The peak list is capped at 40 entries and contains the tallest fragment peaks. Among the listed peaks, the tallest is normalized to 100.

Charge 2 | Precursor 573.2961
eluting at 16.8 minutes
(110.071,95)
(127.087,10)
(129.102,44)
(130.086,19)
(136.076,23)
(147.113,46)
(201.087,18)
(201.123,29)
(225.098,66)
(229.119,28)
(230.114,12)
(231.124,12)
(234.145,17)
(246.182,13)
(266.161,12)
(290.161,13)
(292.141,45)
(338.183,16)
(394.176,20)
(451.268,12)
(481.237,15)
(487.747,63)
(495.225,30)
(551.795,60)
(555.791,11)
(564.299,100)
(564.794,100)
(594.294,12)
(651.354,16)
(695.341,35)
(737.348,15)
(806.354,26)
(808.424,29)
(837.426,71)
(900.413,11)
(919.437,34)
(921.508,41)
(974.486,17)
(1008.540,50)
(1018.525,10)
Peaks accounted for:
147.113 y1 +K
246.182 y2 +V
837.426 y6
974.486 y7 +H
487.747 y7^2
737.348 b5
900.413 b6 +Y
129.102 y1-H2O
130.086 y1-NH3
292.141 b2-NH3
110.071 immonium H
136.076 immonium Y
Candidate sequences:
- K(+43.01)HWQNYVK (prob. 60%)
- (+43.01)-KHWQNYVK (prob. 30%)
Positional isomers that this scan does not fully resolve.

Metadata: The origin of the sample is Arabidopsis thaliana. Label-free proteomics of Arabidopsis seedlings overexpressing AtYchF1 or AtRPS7 in their respective knockdown mutant backgrounds. Lines expressing interaction-deficient mutant forms are included to assess the functional significance of the YchF1–RPS7 interaction, with Columbia wild type as a control. Recorded for this sample: material: whole seedlings; time: 11 days old. The peptides result from digestion with trypsin. Acquisition details: instrument Orbitrap Fusion Lumos, fragmentation HCD.